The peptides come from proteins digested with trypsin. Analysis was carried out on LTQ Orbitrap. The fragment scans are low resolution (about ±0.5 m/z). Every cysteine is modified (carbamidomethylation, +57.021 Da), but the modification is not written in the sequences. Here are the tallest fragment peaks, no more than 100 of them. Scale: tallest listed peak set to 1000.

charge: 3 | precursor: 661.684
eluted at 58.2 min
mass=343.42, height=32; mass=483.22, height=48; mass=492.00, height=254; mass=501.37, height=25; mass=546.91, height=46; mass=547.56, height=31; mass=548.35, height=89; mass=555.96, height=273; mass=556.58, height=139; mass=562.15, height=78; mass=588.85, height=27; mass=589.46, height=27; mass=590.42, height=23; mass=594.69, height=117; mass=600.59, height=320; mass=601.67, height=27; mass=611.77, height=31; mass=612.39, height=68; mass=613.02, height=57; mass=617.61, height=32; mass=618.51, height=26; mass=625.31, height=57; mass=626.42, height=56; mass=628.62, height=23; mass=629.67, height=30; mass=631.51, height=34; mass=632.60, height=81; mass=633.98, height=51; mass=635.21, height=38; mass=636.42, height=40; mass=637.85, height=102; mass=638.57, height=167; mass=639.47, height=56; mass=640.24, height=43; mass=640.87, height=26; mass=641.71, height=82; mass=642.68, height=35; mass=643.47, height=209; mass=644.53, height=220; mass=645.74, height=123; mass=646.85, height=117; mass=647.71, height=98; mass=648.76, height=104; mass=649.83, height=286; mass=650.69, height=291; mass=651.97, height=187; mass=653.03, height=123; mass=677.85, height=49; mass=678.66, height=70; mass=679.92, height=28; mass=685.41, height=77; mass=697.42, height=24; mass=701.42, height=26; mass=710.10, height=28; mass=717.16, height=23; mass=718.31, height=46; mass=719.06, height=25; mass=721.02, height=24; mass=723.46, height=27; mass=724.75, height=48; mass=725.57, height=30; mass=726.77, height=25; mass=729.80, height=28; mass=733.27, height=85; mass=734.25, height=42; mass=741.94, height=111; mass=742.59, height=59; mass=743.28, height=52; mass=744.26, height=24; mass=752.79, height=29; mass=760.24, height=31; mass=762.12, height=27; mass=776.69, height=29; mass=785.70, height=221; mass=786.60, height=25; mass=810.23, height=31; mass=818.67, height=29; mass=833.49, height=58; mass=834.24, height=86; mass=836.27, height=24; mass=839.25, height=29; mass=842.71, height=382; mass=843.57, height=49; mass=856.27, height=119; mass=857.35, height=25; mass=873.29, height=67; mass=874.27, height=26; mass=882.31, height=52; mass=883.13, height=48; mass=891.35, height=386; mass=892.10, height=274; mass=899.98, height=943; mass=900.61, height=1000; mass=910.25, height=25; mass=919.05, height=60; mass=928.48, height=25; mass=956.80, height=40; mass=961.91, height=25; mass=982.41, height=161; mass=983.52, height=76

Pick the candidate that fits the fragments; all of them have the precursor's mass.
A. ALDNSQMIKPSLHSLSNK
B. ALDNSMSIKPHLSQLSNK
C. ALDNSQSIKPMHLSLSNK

Best fit: A

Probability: 99%
Peak identities: [(548.35, "y5"), (685.41, "y6"), (982.41, "y9"), (492.00, "y9++"), (555.96, "y10++"), (741.94, "y13++"), (785.70, "y14++"), (842.71, "y15++"), (899.98, "y16++"), (600.59, "y16+++"), (760.24, "b7"), (649.83, "b12++")]